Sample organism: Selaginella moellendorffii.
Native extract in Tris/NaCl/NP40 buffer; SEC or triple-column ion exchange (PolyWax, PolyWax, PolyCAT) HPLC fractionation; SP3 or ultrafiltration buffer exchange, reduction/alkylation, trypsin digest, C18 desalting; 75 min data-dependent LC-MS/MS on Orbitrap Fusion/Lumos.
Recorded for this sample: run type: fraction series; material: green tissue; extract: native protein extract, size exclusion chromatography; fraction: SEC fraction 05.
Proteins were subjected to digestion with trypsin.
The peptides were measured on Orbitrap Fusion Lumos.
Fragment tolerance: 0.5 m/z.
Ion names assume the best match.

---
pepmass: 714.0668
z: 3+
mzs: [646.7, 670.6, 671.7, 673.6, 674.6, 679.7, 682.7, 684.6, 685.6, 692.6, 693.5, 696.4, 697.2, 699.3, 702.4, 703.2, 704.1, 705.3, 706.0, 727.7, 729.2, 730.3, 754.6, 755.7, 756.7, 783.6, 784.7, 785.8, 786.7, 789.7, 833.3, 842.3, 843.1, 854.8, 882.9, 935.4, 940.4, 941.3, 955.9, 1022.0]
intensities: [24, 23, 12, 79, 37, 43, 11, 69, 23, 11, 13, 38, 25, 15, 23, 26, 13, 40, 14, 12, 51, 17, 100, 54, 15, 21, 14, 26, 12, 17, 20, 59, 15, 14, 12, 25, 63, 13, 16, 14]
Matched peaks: y6 = 684.6 | y15 2+ = 842.3 | b14 2+ = 729.2 | b13 2+ = 679.7 | y14 2+ = 785.8 | y17 2+ = 935.4 | y6 iso1 = 685.6 | y7 = 783.6 | y9 = 955.9 | y8 = 854.8 | b7 = 727.7
Suggested sequence: GDVSVLRPTLM(+15.99)TAVPAILDR [strong]
Formula: C93H162N26O29S
Monoisotopic mass: 2139.1722 Da
Mass error: +3.0 ppm
Share of listed intensity explained: 32%
Cleavages seen: 8 of 19
Neutral mass: 2139.179 Da
Order taken from the database: G1-V3, S4-V5, P8-M11, P15-R20